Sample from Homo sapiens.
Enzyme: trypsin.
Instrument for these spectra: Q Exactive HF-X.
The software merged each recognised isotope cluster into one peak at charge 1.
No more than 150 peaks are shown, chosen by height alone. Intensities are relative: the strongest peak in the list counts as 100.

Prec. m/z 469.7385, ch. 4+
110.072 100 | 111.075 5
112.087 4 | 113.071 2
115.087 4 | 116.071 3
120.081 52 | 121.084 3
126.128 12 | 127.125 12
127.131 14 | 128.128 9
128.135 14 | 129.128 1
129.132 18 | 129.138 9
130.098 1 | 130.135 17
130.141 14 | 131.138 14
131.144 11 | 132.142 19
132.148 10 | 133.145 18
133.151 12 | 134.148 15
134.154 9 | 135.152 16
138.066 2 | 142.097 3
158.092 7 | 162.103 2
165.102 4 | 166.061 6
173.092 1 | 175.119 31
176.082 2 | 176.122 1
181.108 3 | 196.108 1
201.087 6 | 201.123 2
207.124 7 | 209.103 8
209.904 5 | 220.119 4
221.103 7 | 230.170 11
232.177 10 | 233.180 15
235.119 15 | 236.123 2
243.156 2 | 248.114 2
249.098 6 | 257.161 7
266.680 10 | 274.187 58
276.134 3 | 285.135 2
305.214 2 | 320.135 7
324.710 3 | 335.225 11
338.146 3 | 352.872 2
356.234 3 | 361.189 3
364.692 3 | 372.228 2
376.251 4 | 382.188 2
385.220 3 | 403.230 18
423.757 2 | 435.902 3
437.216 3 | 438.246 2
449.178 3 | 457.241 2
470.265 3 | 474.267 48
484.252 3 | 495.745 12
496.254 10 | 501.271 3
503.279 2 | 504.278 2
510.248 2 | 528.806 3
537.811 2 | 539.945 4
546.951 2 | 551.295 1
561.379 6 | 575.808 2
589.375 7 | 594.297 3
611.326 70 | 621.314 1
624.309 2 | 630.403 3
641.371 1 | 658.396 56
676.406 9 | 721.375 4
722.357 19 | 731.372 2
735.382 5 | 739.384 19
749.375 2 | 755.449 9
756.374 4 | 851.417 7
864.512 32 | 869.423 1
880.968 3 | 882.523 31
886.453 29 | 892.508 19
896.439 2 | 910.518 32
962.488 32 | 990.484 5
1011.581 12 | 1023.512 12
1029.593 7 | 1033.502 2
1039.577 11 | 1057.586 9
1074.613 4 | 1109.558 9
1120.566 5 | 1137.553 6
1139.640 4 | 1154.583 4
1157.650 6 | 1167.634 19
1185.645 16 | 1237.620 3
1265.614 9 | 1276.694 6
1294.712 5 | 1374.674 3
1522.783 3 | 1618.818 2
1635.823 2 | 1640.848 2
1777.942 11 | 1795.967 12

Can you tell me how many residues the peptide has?
A total of 13 residues.

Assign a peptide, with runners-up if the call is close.
1. [+304.2071]-ARGS[+79.9663]PHFQHAEVR | 99%

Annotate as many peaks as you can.
110.072  Imm-H
111.075  Imm-H M+1
112.087  Imm-R-NH3
120.081  Imm-F
121.084  Imm-F M+1
126.128  reporter
127.125  reporter
127.131  reporter
128.128  reporter
128.135  reporter
129.128  reporter
129.132  reporter
129.138  reporter
130.135  reporter
130.141  reporter
131.138  reporter
131.144  reporter
132.142  reporter
132.148  reporter
133.145  reporter
133.151  reporter
134.148  reporter
134.154  reporter
135.152  reporter
158.092  y1-NH3
173.092  int. AE-CO
175.119  y1
176.122  y1 M+1
181.108  int. HA-CO
201.087  int. AE
207.124  int. PH-CO
209.103  int. HA
235.119  int. PH
236.123  int. PH M+1
257.161  y2-NH3
266.680  b2++
274.187  y2
276.134  int. FQ
285.135  int. HF
305.214  intact tag
320.135  int. HAE-H2O
338.146  int. HAE
361.189  y6-H2O++
376.251  b1
382.188  int. PHF
385.220  y3-H2O
403.230  y3
437.216  int. HAEV
457.241  y4-NH3
474.267  y4
495.745  b6++
510.248  int. PHFQ
561.379  a3
589.375  b3
594.297  y5-NH3
611.326  y5
624.309  b8-H2O++
658.396  b4-H3PO4
721.375  y6-H2O
722.357  y6-NH3
739.384  y6
755.449  b5-H3PO4
756.374  b4
851.417  b12++
869.423  y7-NH3
886.453  y7
892.508  b6-H3PO4
962.488  a6
990.484  b6
1023.512  y8
1039.577  b7-H3PO4
1109.558  a7
1120.566  y9
1137.553  b7
1167.634  b8-H3PO4
1237.620  a8
1265.614  b8